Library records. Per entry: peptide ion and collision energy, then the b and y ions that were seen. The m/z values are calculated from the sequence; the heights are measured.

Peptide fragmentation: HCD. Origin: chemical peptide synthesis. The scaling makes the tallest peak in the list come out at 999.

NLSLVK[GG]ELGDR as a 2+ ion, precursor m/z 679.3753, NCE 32
-----
m/z:1243.700 | rel:20 | ion:y10
m/z:1130.616 | rel:999 | ion:y9
m/z:1043.584 | rel:490 | ion:y8
m/z:1011.583 | rel:40 | ion:b8
m/z:930.500 | rel:729 | ion:y7
m/z:831.432 | rel:789 | ion:y6
m/z:769.457 | rel:30 | ion:b6
m/z:622.354 | rel:160 | ion:y10²⁺
m/z:589.294 | rel:380 | ion:y5
m/z:565.812 | rel:150 | ion:y9²⁺
m/z:527.319 | rel:50 | ion:b5
m/z:522.296 | rel:70 | ion:y8²⁺
m/z:465.754 | rel:150 | ion:y7²⁺
m/z:460.251 | rel:200 | ion:y4
m/z:428.250 | rel:50 | ion:b4
m/z:416.220 | rel:40 | ion:y6²⁺
m/z:347.167 | rel:300 | ion:y3
m/z:315.166 | rel:210 | ion:b3
m/z:290.146 | rel:50 | ion:y2
m/z:228.134 | rel:440 | ion:b2
m/z:175.119 | rel:180 | ion:y1
-----

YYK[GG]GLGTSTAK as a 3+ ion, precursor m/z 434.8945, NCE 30
-----
m/z:796.399 | rel:20 | ion:b6
m/z:739.377 | rel:40 | ion:b5
m/z:734.404 | rel:350 | ion:y8
m/z:677.383 | rel:100 | ion:y7
m/z:626.293 | rel:70 | ion:b4
m/z:570.306 | rel:70 | ion:y10²⁺
m/z:569.272 | rel:70 | ion:b3
m/z:564.299 | rel:999 | ion:y6
m/z:507.277 | rel:220 | ion:y5
m/z:488.775 | rel:130 | ion:y9²⁺
m/z:406.230 | rel:420 | ion:y4
m/z:327.134 | rel:150 | ion:b2
m/z:319.198 | rel:130 | ion:y3
m/z:313.650 | rel:10 | ion:b4²⁺
m/z:285.140 | rel:20 | ion:b3²⁺
m/z:254.142 | rel:40 | ion:y5²⁺
m/z:218.150 | rel:200 | ion:y2
m/z:203.618 | rel:20 | ion:y4²⁺
m/z:147.113 | rel:180 | ion:y1
-----

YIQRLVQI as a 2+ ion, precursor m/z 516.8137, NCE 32
-----
m/z:901.525 | rel:280 | ion:b7
m/z:869.557 | rel:180 | ion:y7
m/z:773.467 | rel:769 | ion:b6
m/z:756.473 | rel:999 | ion:y6
m/z:674.398 | rel:340 | ion:b5
m/z:628.414 | rel:100 | ion:y5
m/z:561.314 | rel:250 | ion:b4
m/z:451.266 | rel:40 | ion:b7²⁺
m/z:405.213 | rel:30 | ion:b3
m/z:387.237 | rel:40 | ion:b6²⁺
m/z:337.703 | rel:60 | ion:b5²⁺
m/z:281.161 | rel:60 | ion:b4²⁺
m/z:277.155 | rel:120 | ion:b2
m/z:260.160 | rel:90 | ion:y2
m/z:132.102 | rel:240 | ion:y1
-----

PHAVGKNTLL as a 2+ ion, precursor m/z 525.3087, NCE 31
-----
m/z:952.557 | rel:40 | ion:y9
m/z:815.499 | rel:460 | ion:y8
m/z:805.432 | rel:40 | ion:b8
m/z:744.461 | rel:180 | ion:y7
m/z:704.384 | rel:50 | ion:b7
m/z:645.393 | rel:170 | ion:y6
m/z:590.341 | rel:80 | ion:b6
m/z:476.782 | rel:529 | ion:y9²⁺
m/z:459.761 | rel:400 | ion:b9²⁺
m/z:405.224 | rel:150 | ion:b4
m/z:403.219 | rel:120 | ion:b8²⁺
m/z:306.156 | rel:150 | ion:b3
m/z:245.186 | rel:70 | ion:y2
m/z:235.119 | rel:999 | ion:b2
m/z:132.102 | rel:220 | ion:y1
-----

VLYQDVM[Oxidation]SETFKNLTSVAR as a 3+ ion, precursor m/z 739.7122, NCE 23
-----
m/z:1059.530 | rel:80 | ion:y18²⁺
m/z:1002.988 | rel:999 | ion:y17²⁺
m/z:921.457 | rel:400 | ion:y16²⁺
m/z:888.526 | rel:10 | ion:y8
m/z:857.427 | rel:490 | ion:y15²⁺
m/z:842.916 | rel:20 | ion:b14²⁺
m/z:799.914 | rel:130 | ion:y14²⁺
m/z:786.374 | rel:10 | ion:b13²⁺
m/z:760.431 | rel:30 | ion:y7
m/z:750.380 | rel:130 | ion:y13²⁺
m/z:718.377 | rel:60 | ion:b6
m/z:676.862 | rel:30 | ion:y12²⁺
m/z:646.388 | rel:10 | ion:y6
m/z:619.309 | rel:20 | ion:b5
m/z:568.825 | rel:20 | ion:y10²⁺
m/z:533.304 | rel:40 | ion:y5
m/z:518.301 | rel:10 | ion:y9²⁺
m/z:504.282 | rel:30 | ion:b4
m/z:444.767 | rel:10 | ion:y8²⁺
m/z:432.257 | rel:10 | ion:y4
m/z:376.223 | rel:60 | ion:b3
m/z:213.160 | rel:270 | ion:b2
-----

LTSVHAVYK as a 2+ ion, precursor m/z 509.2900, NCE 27
-----
m/z:904.489 | rel:380 | ion:y8
m/z:871.467 | rel:70 | ion:b8
m/z:803.441 | rel:999 | ion:y7
m/z:716.409 | rel:150 | ion:y6
m/z:708.404 | rel:120 | ion:b7
m/z:617.341 | rel:330 | ion:y5
m/z:609.336 | rel:70 | ion:b6
m/z:538.298 | rel:30 | ion:b5
m/z:480.282 | rel:130 | ion:y4
m/z:452.748 | rel:649 | ion:y8²⁺
m/z:409.245 | rel:60 | ion:y3
m/z:402.224 | rel:470 | ion:y7²⁺
m/z:358.708 | rel:50 | ion:y6²⁺
m/z:310.176 | rel:140 | ion:y2
m/z:309.174 | rel:70 | ion:y5²⁺
m/z:302.171 | rel:20 | ion:b3
m/z:215.139 | rel:330 | ion:b2
m/z:147.113 | rel:120 | ion:y1
-----

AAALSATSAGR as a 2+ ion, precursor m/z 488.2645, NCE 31
-----
m/z:833.448 | rel:160 | ion:y9
m/z:762.410 | rel:220 | ion:y8
m/z:744.389 | rel:30 | ion:b9
m/z:649.326 | rel:999 | ion:y7
m/z:562.294 | rel:490 | ion:y6
m/z:491.257 | rel:320 | ion:y5
m/z:414.235 | rel:40 | ion:b5
m/z:390.210 | rel:90 | ion:y4
m/z:381.709 | rel:20 | ion:y8²⁺
m/z:327.203 | rel:40 | ion:b4
m/z:303.178 | rel:30 | ion:y3
m/z:232.140 | rel:20 | ion:y2
m/z:214.119 | rel:500 | ion:b3
m/z:175.119 | rel:50 | ion:y1
m/z:143.081 | rel:250 | ion:b2
-----

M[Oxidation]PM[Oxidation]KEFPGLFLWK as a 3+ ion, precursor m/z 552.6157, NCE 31
-----
m/z:1007.571 | rel:80 | ion:y8
m/z:950.411 | rel:50 | ion:b8
m/z:860.503 | rel:919 | ion:y7
m/z:796.337 | rel:160 | ion:b6
m/z:763.450 | rel:679 | ion:y6
m/z:754.902 | rel:130 | ion:y12²⁺
m/z:706.429 | rel:170 | ion:y5
m/z:649.268 | rel:210 | ion:b5
m/z:632.858 | rel:30 | ion:y10²⁺
m/z:605.785 | rel:40 | ion:b10²⁺
m/z:593.345 | rel:519 | ion:y4
m/z:532.251 | rel:50 | ion:b9²⁺
m/z:446.276 | rel:250 | ion:y3
m/z:430.755 | rel:999 | ion:y7²⁺
m/z:398.672 | rel:110 | ion:b6²⁺
m/z:392.131 | rel:30 | ion:b3
m/z:333.192 | rel:470 | ion:y2
m/z:325.138 | rel:90 | ion:b5²⁺
m/z:297.176 | rel:80 | ion:y4²⁺
m/z:245.095 | rel:140 | ion:b2
m/z:147.113 | rel:280 | ion:y1
-----

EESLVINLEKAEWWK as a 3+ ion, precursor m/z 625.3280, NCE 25
-----
m/z:1203.616 | rel:30 | ion:y9
m/z:1089.573 | rel:20 | ion:y8
m/z:976.489 | rel:40 | ion:y7
m/z:872.967 | rel:30 | ion:y14²⁺
m/z:847.446 | rel:30 | ion:y6
m/z:808.446 | rel:470 | ion:y13²⁺
m/z:764.930 | rel:160 | ion:y12²⁺
m/z:719.351 | rel:40 | ion:y5
m/z:708.388 | rel:989 | ion:y11²⁺
m/z:658.854 | rel:999 | ion:y10²⁺
m/z:648.314 | rel:20 | ion:y4
m/z:602.311 | rel:260 | ion:y9²⁺
m/z:545.290 | rel:40 | ion:y8²⁺
m/z:519.271 | rel:30 | ion:y3
m/z:424.227 | rel:10 | ion:y6²⁺
m/z:346.124 | rel:20 | ion:b3
m/z:333.192 | rel:30 | ion:y2
m/z:259.092 | rel:80 | ion:b2
m/z:147.113 | rel:30 | ion:y1
-----